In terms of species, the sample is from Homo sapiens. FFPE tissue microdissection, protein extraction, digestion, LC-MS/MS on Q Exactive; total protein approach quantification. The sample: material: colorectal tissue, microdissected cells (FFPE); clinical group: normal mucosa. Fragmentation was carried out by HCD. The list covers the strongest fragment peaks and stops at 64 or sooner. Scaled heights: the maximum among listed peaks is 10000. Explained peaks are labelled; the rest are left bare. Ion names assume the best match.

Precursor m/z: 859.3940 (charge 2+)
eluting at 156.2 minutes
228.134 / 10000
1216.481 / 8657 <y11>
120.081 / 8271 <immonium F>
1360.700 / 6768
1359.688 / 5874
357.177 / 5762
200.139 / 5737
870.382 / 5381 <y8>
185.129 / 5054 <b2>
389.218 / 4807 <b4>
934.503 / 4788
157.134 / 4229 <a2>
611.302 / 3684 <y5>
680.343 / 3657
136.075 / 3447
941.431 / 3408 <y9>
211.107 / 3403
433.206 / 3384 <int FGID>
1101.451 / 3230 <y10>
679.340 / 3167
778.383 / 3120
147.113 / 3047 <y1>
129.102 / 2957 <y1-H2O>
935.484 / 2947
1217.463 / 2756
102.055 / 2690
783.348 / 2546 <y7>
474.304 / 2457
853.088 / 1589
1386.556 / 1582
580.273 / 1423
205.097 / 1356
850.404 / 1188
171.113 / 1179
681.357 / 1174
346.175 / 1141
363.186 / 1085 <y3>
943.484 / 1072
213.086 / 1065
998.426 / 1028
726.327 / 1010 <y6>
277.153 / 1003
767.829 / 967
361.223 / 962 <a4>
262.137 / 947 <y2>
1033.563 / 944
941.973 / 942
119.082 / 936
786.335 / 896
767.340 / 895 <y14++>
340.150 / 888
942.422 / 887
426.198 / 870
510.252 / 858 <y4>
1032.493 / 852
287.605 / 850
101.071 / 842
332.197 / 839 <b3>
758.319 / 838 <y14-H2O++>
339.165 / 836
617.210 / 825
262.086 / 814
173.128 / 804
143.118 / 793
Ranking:
  ALFGIDC(+57.02)ASGDTFTDK 0.99
Mass error: +4.0 ppm; Backbone bonds with an ion: 14 of 15; Taxon: Homo sapiens; Measured neutral mass: 1716.773 Da; Residues the ladder does not order: A1-L2